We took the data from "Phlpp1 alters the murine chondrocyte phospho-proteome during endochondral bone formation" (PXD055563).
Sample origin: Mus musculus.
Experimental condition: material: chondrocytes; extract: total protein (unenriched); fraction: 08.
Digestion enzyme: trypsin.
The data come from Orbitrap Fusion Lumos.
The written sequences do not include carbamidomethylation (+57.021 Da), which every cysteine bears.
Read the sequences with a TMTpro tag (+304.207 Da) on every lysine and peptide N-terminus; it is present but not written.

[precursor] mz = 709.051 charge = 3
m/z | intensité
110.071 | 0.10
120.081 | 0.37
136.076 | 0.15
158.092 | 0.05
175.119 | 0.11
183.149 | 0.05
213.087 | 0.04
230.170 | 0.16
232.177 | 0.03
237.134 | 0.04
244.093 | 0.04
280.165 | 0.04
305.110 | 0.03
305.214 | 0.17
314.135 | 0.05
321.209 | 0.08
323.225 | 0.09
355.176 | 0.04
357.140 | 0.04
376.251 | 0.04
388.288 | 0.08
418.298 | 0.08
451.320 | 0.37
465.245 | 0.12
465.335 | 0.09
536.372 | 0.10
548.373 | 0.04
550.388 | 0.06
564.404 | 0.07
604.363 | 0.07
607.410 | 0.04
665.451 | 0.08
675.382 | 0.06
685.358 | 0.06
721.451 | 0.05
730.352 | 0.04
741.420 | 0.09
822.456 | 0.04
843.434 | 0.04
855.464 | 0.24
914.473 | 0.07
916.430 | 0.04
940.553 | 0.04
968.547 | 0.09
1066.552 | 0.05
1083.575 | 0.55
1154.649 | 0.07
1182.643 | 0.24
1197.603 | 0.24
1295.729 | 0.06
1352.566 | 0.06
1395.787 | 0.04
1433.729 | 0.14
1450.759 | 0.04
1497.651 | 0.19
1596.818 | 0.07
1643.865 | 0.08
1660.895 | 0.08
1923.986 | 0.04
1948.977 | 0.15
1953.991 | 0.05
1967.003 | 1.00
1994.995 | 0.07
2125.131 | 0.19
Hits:
- CPLPRPWALTFSYGR | 99%
Bonds covered: 8 of 14
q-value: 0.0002
Protein match: Fructose-bisphosphate aldolase C (Aldoc, P05063)
Location: 290-304
Organism: Mus musculus
Precursor neutral mass: 2124.131 Da
Order taken from the database: P2-L3, P4-R5, P6-W7, T10-F11, S12-G14
Fragment ions: 120.081 immonium F | 136.076 immonium Y | 158.092 y1-NH3 | 175.119 y1 | 305.214 tag ion | 355.176 int PWA | 465.245 b1 | 675.382 b3 | 730.352 y6 | 822.456 b11²⁺ | 843.434 y7 | 914.473 y8 | 1197.603 y10 | 1395.787 b9 | 1433.729 y12-NH3 | 1450.759 y12 | 1643.865 y14-NH3 | 1660.895 y14 | 2125.131 p